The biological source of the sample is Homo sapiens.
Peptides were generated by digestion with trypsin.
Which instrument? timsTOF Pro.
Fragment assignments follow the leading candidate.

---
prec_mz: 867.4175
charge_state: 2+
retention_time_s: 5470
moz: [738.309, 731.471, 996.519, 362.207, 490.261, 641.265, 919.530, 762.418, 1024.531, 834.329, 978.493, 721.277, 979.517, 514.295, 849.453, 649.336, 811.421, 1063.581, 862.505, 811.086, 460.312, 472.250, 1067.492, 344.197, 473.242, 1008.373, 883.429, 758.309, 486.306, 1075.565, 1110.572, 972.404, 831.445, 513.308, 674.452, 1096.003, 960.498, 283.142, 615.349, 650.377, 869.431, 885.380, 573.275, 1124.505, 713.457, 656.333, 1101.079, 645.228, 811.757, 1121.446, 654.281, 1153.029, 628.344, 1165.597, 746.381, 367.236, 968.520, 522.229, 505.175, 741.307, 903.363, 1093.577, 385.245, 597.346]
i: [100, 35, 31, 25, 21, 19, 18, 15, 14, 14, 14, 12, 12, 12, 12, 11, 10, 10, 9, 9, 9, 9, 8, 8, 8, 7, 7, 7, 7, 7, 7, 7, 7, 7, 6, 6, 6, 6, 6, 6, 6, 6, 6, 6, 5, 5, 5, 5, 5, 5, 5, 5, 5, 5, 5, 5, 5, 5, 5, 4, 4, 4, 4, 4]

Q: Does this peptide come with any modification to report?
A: Yes, it bears trioxidation on C11.

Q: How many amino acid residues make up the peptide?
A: 15 amino acid residues.

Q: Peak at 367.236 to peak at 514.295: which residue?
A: The gap is 147.059, which matches phenylalanine (F), residue mass 147.068.

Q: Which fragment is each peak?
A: 738.309 -> y_6; 996.519 -> b_9; 362.207 -> y_3; 490.261 -> y_4; 641.265 -> y_5; 762.418 -> b_7; 978.493 -> b_9-H2O; 721.277 -> y_6-NH3; 514.295 -> b_5; 849.453 -> b_8; 649.336 -> int PVGFTF; 472.250 -> y_4-H2O; 344.197 -> y_3-H2O; 473.242 -> y_4-NH3; 486.306 -> a_5; 1075.565 -> b_10-H2O; 972.404 -> y_8; 831.445 -> b_8-H2O; 615.349 -> b_6; 885.380 -> y_7; 367.236 -> b_4; 968.520 -> a_9; 505.175 -> int PC(triox)QQ; 1093.577 -> b_10; 597.346 -> b_6-H2O

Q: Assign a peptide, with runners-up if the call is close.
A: LPVGFTFSFPC(triox)QQSK, 0.85

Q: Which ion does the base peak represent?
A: The peak at m/z 738.309 belongs to y_6, i.e. the last 6 residues (PCQQSK), charge 1+.

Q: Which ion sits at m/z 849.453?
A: For m/z 849.453, the assignment is b_8: the first 8 residues (LPVGFTFS), charge 1+.